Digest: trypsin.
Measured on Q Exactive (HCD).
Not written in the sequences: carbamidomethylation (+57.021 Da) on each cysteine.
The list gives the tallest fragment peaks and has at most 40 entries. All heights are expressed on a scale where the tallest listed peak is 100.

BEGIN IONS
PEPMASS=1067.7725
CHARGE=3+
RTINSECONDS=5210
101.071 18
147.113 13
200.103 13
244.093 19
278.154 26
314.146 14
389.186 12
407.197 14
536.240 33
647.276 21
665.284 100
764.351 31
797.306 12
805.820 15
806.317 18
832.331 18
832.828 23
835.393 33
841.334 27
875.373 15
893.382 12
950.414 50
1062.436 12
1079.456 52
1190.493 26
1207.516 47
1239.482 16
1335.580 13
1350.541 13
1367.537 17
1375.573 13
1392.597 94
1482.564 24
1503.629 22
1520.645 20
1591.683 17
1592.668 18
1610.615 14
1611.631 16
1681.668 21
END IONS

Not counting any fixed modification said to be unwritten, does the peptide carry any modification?
The answer is no.

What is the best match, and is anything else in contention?
ESDPVHPMGCEQDQAQGQQEDAVEEEMK 99%

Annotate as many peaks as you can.
665.28 b6, 1392.60 y12, 1079.46 y9, 1207.52 y10, 835.39 y7, 536.24 y4, 764.35 y6, 841.33 b15++, 278.15 y2, 1190.49 y10-NH3, 1482.56 b13, 832.83 b15-NH3++, 1503.63 y13-NH3, 1681.67 b15, 647.28 b6-H2O, 1520.65 y13, 244.09 int(QD), 101.07 immonium Q, 832.33 b15-H2O++, 806.32 b14++ iso1, 1367.54 b12, 1591.68 y14, 1611.63 b14 iso1, 1239.48 b11, 805.82 b14++, 875.37 b8-H2O, 407.20 y3, 1610.62 b14, 314.15 int(QGQ), 147.11 y1, 1375.57 y12-NH3, 1335.58 y11, 200.10 int(QA), 1062.44 y9-NH3, 389.19 y3-H2O, 893.38 b8, 797.31 b14-NH3++

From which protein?
Mono-ADP ribosylhydrolase 2 (MACROD2, A0A8V0ZC75, Gallus gallus), residues 215 to 242.

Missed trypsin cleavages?
No missed sites.

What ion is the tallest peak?
That peak, m/z 665.284, is b6: the first 6 residues (ESDPVH), charge 1+.

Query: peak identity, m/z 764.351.
What appears at m/z 764.351 is y6, namely the last 6 residues (VEEEMK), charge 1+.